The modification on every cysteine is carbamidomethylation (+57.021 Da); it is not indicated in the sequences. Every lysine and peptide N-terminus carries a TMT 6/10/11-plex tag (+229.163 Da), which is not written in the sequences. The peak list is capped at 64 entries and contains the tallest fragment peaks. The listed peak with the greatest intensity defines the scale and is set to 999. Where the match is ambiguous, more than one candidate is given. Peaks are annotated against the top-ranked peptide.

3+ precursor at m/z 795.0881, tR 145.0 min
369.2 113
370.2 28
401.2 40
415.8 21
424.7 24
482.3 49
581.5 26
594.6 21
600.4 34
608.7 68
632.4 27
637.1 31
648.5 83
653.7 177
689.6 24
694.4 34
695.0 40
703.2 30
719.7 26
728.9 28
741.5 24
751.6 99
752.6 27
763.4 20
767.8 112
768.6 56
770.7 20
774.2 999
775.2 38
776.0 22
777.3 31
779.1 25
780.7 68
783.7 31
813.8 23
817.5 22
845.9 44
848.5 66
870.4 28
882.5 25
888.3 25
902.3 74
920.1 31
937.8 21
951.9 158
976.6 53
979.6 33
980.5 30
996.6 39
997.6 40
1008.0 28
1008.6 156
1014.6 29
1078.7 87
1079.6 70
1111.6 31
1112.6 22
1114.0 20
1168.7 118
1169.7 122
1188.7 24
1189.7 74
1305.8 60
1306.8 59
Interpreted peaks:
  369.2 y3
  482.3 y4
  581.5 y5
  882.5 y8
  996.6 y9
  1111.6 y10
  1168.7 y11
  1305.8 y12
  653.7 y12++
  768.6 y14++
  600.4 b4
  848.5 b6
  1078.7 b8
  951.9 b16++
  751.6 y7 or b12++
  370.2 y3 13C
  1079.6 b8 13C
  1112.6 y10 13C
  1306.8 y12 13C
Likeliest peptide: TIGVM(+15.99)TMVHGDNMGLVLPPR - 98%
Modified residues: oxidation on M5
Formula: C100[13C]4H176N27[15N]O29S3
Theoretical neutral mass: 2382.2425 Da
Mass error: +0.0 ppm
Matched intensity: 32%
Backbone bonds with an ion: 10 of 19
Organism: Homo sapiens
Neutral mass: 2382.242 Da

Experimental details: Sample from Homo sapiens. The sample: run type: fraction series; strain: Jurkat; material: cells; health: T-cell acute lymphoblastic leukemia cell line; time: 4 hours; tmt channels: vehicle (DMSO) x3, ALV1 1 µM, ALV2 1 µM; fraction: 15. Digest: trypsin. The measurements used Orbitrap Fusion Lumos as the mass spectrometer and CID for fragmentation. Fragment m/z values are accurate only to about 0.5.